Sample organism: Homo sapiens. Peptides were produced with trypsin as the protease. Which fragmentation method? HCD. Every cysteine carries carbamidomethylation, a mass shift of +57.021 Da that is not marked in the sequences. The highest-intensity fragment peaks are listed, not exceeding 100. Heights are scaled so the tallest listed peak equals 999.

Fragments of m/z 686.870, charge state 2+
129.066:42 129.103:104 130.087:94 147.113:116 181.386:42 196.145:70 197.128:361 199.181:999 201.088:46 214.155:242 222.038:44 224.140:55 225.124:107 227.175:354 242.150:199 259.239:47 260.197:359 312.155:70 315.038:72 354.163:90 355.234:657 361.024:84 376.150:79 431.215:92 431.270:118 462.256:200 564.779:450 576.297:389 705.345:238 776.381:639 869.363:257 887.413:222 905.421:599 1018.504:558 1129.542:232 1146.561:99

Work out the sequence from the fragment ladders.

A neutral mass of 1371.725 Da follows from the precursor at m/z 686.870 with charge 2+.

y series, read from the C-terminus, beginning at water plus a proton (19.018):
y1 147.113: +128.095 = K
y2 260.197: +113.084 = L/I
y4 462.256: +202.059 = possibly A + M, or D + S
y5 576.297: +114.041 = N
y6 705.345: +129.048 = E
y7 776.381: +71.036 = A
y8 905.421: +129.040 = E
y9 1018.504: +113.083 = L/I
y10 1146.561: +128.057 = Q
Taking the last y ion from MH+ leaves 226.17 = maybe L/I + L/I

b fragments, read from the N-terminus, starting with one proton (1.007):
b2 227.175: +226.168 = maybe L/I + L/I
b3 355.234: +128.059 = Q

What the steps support is [226.168]QLEAEN[202.059]LK; they leave the rest open. I and L are not distinguished.

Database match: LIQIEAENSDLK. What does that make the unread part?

The gap of 226.168 is LI, calculated 226.168.
The gap of 202.059 is SD, calculated 202.059.
Whole peptide: calculated 1371.725 Da, measured 1371.725.

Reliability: 99%
Fragment matches:
y1-H2O	129.103
y1-NH3	130.087
y1	147.113
a2	199.181
int. EA	201.088
int. IQ-CO	214.155
b2	227.175
int. IQ	242.150
y2	260.197
b3	355.234
y4	462.256
y10-H2O++	564.779
y5	576.297
y6	705.345
y7	776.381
y8-H2O	887.413
y8	905.421
y9	1018.504
y10-NH3	1129.542
y10	1146.561